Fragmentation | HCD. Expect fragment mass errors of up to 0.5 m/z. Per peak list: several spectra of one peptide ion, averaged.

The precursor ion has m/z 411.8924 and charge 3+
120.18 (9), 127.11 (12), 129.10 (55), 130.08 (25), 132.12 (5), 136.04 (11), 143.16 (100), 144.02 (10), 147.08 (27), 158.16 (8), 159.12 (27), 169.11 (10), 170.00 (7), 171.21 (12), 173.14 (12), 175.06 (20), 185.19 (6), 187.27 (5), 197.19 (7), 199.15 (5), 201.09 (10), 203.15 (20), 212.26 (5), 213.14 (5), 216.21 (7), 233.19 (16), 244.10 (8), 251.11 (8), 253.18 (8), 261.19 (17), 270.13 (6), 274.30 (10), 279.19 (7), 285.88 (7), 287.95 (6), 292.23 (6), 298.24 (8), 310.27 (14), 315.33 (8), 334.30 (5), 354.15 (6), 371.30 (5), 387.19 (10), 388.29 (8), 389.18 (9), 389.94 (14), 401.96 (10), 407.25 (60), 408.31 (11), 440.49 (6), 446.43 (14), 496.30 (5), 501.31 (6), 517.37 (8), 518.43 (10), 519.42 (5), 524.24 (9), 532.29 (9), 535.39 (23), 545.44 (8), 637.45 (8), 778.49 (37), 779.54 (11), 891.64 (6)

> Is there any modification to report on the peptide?
Nope.

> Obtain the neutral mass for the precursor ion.
It comes to 1232.655 Da, via (m/z − 1.00728) × 3.

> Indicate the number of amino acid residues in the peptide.
Number of residues: 11.

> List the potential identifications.
GIGDLGWKPYK
Conf.: very strong, 99%

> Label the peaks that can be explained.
{"y1-H2O": 129.10, "imm. Y": 136.04, "a2": 143.16, "y1": 147.08, "imm. W": 159.12, "b2": 171.21, "y2-H2O": 292.23, "y2": 310.27, "y6^2": 389.94, "y3": 407.25, "y3+i": 408.31, "y7^2": 446.43, "y4-H2O": 517.37, "y9^2": 532.29, "y4": 535.39, "y6": 778.49, "y6+i": 779.54, "y7": 891.64}